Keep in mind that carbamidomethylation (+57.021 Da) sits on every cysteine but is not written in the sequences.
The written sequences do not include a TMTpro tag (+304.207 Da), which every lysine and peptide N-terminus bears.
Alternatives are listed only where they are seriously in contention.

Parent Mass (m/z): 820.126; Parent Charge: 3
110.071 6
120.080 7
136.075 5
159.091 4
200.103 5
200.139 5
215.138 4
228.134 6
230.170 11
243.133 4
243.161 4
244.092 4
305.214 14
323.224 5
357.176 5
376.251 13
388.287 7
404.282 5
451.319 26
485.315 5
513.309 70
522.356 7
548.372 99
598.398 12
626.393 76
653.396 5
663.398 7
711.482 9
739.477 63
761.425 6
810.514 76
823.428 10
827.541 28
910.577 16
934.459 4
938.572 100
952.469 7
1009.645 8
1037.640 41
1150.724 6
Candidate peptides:
1) AHLLAQVIENLECDPK (prob. 0.99)
PTMs: only the fixed ones; Theoretical neutral mass: 2457.3547 Da; Cleavages seen: 13 of 15; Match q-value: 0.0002; Protein: m7GpppX diphosphatase (Dcps, Q9DAR7); Residues: 294-309; Organism: Mus musculus
Peak identities: 938.57 b6; 548.37 y2; 810.51 b5; 626.39 b3; 513.31 b2; 739.48 b4; 1037.64 b7; 451.32 y1; 910.58 a6; 305.21 cleaved tag; 376.25 b1; 598.40 a3; 823.43 y4; 711.48 a4; 1009.65 a7; 663.40 y3; 952.47 y5; 1150.72 b8; 110.07 immonium H; 228.13 int. QV; 357.18 int. IEN; 485.32 a2; 200.14 int. QV-CO; 200.10 int. AQ; 244.09 int. EN; 934.46 y5-H2O; 215.14 int. IE-CO; 243.13 int. IE

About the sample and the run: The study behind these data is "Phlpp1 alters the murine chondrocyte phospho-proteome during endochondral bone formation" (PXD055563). Sample origin: Mus musculus. Sample details: material: chondrocytes; extract: total protein (unenriched); fraction: 12. Proteins were proteolysed with trypsin. MS used: Orbitrap Fusion Lumos.